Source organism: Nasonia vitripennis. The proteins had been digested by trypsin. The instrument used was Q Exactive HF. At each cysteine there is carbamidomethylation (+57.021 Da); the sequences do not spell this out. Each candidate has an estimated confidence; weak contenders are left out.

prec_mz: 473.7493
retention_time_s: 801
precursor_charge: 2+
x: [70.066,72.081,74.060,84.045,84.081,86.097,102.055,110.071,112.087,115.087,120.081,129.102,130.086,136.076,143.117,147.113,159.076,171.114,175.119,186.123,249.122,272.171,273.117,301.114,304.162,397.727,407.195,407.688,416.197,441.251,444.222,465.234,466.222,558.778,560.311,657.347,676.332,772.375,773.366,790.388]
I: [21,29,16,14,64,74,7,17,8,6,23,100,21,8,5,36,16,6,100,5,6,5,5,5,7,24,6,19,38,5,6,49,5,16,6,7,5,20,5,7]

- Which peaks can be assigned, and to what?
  [(175.119, "y1"), (790.388, "y6"), (657.347, "b5"), (772.375, "b6"), (273.117, "y2-NH3"), (773.366, "y6-NH3"), (465.234, "prec-NH3++"), (72.081, "V immonium"), (84.045, "Q-NH3 immonium"), (86.097, "L/I immonium"), (112.087, "R-NH3 immonium")]

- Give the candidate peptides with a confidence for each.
  1) RCQVLDR - 0.85

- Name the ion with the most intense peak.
  The peak at m/z 175.119 is assigned to y1, which represents the last residue (R), charge 1+.

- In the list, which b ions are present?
  b5 and b6.